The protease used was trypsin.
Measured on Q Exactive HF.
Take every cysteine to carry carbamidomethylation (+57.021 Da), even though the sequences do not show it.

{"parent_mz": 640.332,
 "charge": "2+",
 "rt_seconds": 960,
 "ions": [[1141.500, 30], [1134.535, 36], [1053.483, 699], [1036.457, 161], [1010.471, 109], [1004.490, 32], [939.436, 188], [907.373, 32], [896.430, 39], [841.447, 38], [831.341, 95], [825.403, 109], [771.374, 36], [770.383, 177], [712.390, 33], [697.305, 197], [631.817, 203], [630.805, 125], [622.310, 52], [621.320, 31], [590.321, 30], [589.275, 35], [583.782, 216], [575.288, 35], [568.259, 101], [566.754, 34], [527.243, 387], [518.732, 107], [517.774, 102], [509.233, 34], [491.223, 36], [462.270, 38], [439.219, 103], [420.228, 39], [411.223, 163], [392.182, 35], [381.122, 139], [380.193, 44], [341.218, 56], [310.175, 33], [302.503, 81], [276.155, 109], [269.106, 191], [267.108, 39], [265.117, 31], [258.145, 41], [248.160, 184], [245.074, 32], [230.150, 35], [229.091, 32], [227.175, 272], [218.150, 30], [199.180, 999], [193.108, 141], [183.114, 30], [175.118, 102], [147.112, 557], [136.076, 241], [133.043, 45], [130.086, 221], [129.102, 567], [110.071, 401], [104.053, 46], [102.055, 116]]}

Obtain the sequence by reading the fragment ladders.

With m/z 640.332 and charge 2+, the precursor has a neutral mass of 1278.649 Da.

y ions read from the C-terminal end; the starting point is water plus a proton (19.018):
y1 147.112: +128.094 = K
y2 276.155: +129.043 = E
y3 439.219: +163.064 = Y
y4 568.259: +129.040 = E
y5 697.305: +129.046 = E
y6 825.403: +128.098 = K
y7 939.436: +114.033 = N
y8 1053.483: +114.047 = N
Last y ion to MH+: 226.17 = maybe L/I + L/I

b-ion ladder, read starting at the N-terminus, from a single proton (1.007):
b2 227.175: +226.168 = maybe L/I + L/I
b3 341.218: +114.043 = N
b? 712.390: +371.172 = an unresolved gap
b? 841.447: +129.057 = E
The whole peptide (MH+ - H2O) lies 420.20 above the last b ion, matching an unresolved gap

Partial sequence: [226.168]NNKEEYEK.

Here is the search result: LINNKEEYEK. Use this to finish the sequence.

Gap 226.168 -> LI (226.168)
Peptide mass: 1278.646 Da (calculated).

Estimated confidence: 99%
Identified fragments: 147.112 = y1 | 276.155 = y2 | 439.219 = y3 | 568.259 = y4 | 697.305 = y5 | 825.403 = y6 | 939.436 = y7 | 1053.483 = y8 | 527.243 = y8 2+ | 583.782 = y9 2+ | 227.175 = b2 | 341.218 = b3 | 712.390 = b6 | 841.447 = b7 | 1004.490 = b8 | 129.102 = y1-H2O | 130.086 = y1-NH3 | 258.145 = y2-H2O | 1036.457 = y8-NH3 | 518.732 = y8-NH3 2+ | 199.180 = a2 | 631.817 = precursor-NH3 2+ | 229.091 = internal NN | 102.055 = imm(E) | 136.076 = imm(Y)